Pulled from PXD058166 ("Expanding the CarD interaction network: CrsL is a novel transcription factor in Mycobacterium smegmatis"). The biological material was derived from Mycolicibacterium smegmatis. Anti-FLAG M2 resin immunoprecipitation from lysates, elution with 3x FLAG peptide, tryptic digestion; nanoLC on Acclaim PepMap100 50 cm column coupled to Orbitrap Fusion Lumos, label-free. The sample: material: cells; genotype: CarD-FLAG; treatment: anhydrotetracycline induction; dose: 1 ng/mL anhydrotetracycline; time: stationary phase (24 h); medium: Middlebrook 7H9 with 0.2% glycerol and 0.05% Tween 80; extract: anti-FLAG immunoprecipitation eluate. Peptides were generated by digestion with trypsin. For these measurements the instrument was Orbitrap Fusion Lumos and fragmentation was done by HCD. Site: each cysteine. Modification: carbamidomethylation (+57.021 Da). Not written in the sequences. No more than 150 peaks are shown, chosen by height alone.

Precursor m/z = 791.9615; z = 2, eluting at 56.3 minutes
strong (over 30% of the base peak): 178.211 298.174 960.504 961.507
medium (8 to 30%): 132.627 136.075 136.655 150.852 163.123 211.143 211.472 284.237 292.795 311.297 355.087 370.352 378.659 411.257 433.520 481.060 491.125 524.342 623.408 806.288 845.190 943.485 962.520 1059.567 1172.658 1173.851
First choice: SPLILVPVSLSTSNR (prob. 0.90)
Modifications: none
Molecular formula: C70H123N19O22
Share of listed intensity explained: 53%
Cleavages seen: 4 of 14
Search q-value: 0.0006
Order not fixed by the main ion series: S1-L3, P7-R15
Peak annotations: 211.143 internal-PL, 298.174 b3+, 411.257 b4+, 524.342 b5+, 623.408 b6+, 943.485 y9-NH3+, 960.504 y9+, 961.507 y9+ M+1, 1059.567 y10+, 1172.658 y11+